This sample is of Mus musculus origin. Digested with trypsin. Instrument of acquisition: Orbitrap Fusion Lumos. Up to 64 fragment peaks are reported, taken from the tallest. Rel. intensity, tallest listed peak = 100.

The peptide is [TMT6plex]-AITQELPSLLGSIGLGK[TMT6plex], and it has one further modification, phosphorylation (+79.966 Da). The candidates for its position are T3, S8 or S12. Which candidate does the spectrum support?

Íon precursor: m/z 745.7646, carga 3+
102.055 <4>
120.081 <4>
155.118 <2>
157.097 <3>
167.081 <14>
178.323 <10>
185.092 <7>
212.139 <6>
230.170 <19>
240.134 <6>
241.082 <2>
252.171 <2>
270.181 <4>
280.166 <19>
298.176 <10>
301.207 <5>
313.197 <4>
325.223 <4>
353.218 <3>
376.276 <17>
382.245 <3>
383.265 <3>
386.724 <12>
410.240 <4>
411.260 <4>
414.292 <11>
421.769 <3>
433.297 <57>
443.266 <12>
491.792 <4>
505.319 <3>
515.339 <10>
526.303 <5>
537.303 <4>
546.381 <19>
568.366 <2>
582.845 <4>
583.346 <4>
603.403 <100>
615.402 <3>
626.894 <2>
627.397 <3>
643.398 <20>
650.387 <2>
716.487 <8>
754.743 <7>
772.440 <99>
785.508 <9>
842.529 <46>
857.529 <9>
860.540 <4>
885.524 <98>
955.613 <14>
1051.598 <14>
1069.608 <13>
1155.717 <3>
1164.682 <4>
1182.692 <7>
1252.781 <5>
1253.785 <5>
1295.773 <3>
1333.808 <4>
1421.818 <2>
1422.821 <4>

Supporting ion data: b_8 at 1069.608, b_9 at 1182.692 and b_10 at 1295.773. Fit: S12, not S8. Putting the modification on S12 matches b_4 at 643.398, b_5 at 772.440 and b_6 at 885.524; putting it on T3 does not. The peptide is [TMT6plex]-AITQELPSLLGS[Phospho]IGLGK[TMT6plex], with the modification on S12.

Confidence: almost certain, 99%
Explained peaks: y_4 at 603.403, b_5 at 772.440, b_6 at 885.524, y_2 at 433.297, y_7-H3PO4 at 842.529, b_4 at 643.398, y_3 at 546.381, cleaved tag at 230.170, int LPS-H2O at 280.166, y_1 at 376.276, b_8-H2O at 1051.598, y_8-H3PO4 at 955.613, int PS-H2O at 167.081, b_8 at 1069.608, b_2 at 414.292, b_3 at 515.339, int LPS at 298.176, y_6-H3PO4 at 785.508, a_6 at 857.529, y_5 at 716.487, int PS at 185.092, b_9 at 1182.692, b_1 at 301.207, y_11-H3PO4 isotope at 1253.785, y_11-H3PO4 at 1252.781, Imm-E at 102.055, int LPSL at 411.260, b_9-H2O at 1164.682, int PS-CO at 157.097, y_11-H3PO4 2+ isotope at 627.397, y_7-H3PO4 2+ at 421.769, b_10 at 1295.773, a_4 at 615.402, y_11-H3PO4 2+ at 626.894, b_12-H3PO4 at 1421.818